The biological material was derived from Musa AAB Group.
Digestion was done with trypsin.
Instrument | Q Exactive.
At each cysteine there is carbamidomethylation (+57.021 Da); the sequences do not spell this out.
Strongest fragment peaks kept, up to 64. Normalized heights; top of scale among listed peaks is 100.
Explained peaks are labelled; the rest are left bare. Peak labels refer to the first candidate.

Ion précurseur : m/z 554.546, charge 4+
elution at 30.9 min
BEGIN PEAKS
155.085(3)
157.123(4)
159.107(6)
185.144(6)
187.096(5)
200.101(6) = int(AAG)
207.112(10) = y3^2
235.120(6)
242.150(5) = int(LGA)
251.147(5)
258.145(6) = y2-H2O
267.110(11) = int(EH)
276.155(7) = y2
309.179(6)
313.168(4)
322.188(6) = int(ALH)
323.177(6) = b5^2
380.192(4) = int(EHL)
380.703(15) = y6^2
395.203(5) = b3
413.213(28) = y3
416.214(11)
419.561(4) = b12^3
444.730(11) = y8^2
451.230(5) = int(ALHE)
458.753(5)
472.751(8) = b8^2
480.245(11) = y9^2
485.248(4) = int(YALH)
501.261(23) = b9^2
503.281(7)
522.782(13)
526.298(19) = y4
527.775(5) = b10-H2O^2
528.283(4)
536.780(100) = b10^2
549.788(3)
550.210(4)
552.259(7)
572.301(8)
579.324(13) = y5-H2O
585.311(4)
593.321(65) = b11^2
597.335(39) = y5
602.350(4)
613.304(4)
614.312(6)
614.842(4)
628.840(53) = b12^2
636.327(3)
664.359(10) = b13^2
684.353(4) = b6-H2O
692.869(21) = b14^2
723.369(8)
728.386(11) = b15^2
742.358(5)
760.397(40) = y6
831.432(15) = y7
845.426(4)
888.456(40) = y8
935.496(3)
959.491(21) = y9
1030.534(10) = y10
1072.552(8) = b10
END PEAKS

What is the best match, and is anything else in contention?
#1 HKEHLGELGALAAGAYALHEK (99%)

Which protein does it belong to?
(wild Malaysian banana) hypothetical protein (GSMUA_173680.1, A0A804JL42, Musa acuminata), residues 36 to 56 (shared; other genes: 1).